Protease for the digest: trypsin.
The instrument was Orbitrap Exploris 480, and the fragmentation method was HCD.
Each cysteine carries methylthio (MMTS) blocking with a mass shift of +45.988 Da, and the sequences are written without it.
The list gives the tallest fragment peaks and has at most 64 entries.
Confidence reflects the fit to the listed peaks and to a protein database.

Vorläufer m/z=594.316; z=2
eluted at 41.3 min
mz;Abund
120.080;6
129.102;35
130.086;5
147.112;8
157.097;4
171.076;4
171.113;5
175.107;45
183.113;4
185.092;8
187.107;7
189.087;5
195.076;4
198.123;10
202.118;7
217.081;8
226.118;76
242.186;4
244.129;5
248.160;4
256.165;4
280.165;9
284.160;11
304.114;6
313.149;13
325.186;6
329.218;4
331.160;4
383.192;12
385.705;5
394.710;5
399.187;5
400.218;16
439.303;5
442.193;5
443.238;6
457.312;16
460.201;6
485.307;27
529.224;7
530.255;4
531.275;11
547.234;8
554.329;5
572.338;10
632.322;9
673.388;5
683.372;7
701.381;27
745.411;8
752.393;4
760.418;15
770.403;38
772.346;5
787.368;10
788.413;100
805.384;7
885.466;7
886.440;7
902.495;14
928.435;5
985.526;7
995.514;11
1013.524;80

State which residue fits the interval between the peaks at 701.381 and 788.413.
The gap comes to 87.032. The residue that fits is serine (S), residue mass 87.032.

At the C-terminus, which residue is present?
Glycine [G].

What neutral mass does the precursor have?
Taking the proton mass 1.00728 off the m/z and then multiplying by 2 gives 1186.617 Da.

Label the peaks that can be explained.
175.11,y(2)+
400.22,y(4)+
242.19,b(2)+
329.22,b(3)+
485.31,b(5)+
572.34,b(6)+
701.38,b(7)+
788.41,b(8)+
394.71,b(8)++
885.47,b(9)+
443.24,b(9)++
1013.52,b(10)+
157.10,y(2)-H2O+
383.19,y(4)-NH3+
928.44,y(10)-H2O+
554.33,b(6)-H2O+
683.37,b(7)-H2O+
770.40,b(8)-H2O+
385.71,b(8)-H2O++
995.51,b(10)-H2O+
457.31,a(5)+
673.39,a(7)+
760.42,a(8)+
985.53,a(10)+
185.09,SP internal
187.11,VS internal
189.09,SE-CO internal
198.12,PQ-CO internal
217.08,SE internal
226.12,PQ internal
244.13,SGV internal
304.11,SES internal
313.15,SPQ internal
325.19,PQV internal
331.16,SGVS internal
442.19,ESPQ internal

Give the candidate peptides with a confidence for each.
KISGVSESPQVG, near certain